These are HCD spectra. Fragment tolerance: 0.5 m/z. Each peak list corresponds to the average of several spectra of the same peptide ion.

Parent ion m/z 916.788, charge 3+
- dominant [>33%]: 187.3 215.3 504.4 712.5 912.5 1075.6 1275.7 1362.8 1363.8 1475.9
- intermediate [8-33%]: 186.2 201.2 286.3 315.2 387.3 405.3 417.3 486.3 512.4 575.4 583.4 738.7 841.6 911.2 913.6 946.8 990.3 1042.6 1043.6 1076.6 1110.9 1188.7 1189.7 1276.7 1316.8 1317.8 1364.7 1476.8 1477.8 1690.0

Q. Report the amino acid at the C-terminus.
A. Lysine (K).

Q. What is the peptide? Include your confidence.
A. TLAENAGLSAMDVISSLYAEHASGNVK
Match probability: 0.99
Other possibilities: nothing close

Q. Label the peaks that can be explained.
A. a2 at 187.3 | y10 at 1075.6 | y13 at 1362.8 | b2 at 215.3 | y13 M+1 at 1363.8 | y14 at 1475.9 | y9 at 912.5 | y5 at 504.4 | y7 at 712.5 | y12 at 1275.7 | y19++ at 990.3 | y14 M+1 at 1476.8 | y10 M+1 at 1076.6 | y6 at 575.4 | y8 at 841.6 | b3 at 286.3 | y11 at 1188.7 | b5-NH3 at 512.4 | y18++ at 946.8 | b11-NH3 at 1042.6 | y12 M+1 at 1276.7 | y4 at 417.3 | y9 M+1 at 913.6 | b6-NH3 at 583.4 | y5-H2O at 486.3 | y16 at 1690.0 | a4 at 387.3 | y11 M+1 at 1189.7 | y14++ at 738.7 | y22++ at 1110.9